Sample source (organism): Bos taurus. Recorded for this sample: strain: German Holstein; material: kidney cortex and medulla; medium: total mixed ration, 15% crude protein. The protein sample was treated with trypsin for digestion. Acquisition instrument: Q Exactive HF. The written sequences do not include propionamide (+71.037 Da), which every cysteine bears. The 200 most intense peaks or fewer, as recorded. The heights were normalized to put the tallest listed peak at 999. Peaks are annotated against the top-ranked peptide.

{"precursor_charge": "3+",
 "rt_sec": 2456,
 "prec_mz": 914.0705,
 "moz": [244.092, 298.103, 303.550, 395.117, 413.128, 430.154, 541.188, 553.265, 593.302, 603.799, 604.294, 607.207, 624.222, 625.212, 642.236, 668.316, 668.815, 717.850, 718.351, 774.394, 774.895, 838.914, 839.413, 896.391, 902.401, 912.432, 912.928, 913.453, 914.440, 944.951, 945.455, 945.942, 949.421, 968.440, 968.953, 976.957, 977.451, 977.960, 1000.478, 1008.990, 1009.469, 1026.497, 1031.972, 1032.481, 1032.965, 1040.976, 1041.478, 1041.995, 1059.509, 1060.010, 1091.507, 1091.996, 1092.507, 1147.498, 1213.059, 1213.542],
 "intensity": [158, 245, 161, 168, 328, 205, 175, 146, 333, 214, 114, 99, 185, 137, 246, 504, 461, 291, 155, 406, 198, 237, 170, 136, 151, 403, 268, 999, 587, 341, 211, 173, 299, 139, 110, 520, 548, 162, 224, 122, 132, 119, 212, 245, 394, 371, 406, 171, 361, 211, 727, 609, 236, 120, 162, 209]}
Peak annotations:
y5: 593.302
y9: 949.421
y10++ +R: 553.265
y11++ +T: 603.799
y12++ +E: 668.316
y13++ +V: 717.850
y14++ +L: 774.394
y15++ +E: 838.914
y16++ +M(ox): 912.432
y17++ +E: 976.957
y18++ +Q: 1040.976
y19++ +T: 1091.507
y21++ +DQ: 1213.059
b15++: 896.391
y17-CH4SO++: 944.951
y17-NH3++: 968.440
y18-CH4SO++: 1008.990
y18-H2O++: 1031.972
y19-CH4SO++: 1059.509
b3-H2O: 298.103
b4-H2O: 413.128
b5-H2O: 541.188
b6-H2O: 642.236
int DQ: 244.092
int GEDQ: 430.154
y12++ M+1: 668.815
y13++ M+1: 718.351
y14++ M+1: 774.895
y15++ M+1: 839.413
y16++ M+1: 912.928
y17-CH4SO++ M+1: 945.455
y17++ M+1: 977.451
y17++ M+2: 977.960
y18-H2O++ M+1: 1032.481
y18++ M+1: 1041.478
y19-CH4SO++ M+1: 1060.010
Peptide call: EGEDQTQEM(ox)ELVETRPSGDGNFQK
How sure: almost certain
Modified residues: oxidation on M9
Chemical formula: C111H174N32O47S
Calculated monoisotopic mass: 2739.1930 Da
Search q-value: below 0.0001
Precursor neutral mass: 2739.190 Da
Stretches of unproven order: E1-E3, D4-Q5, P16-D19, G20-K24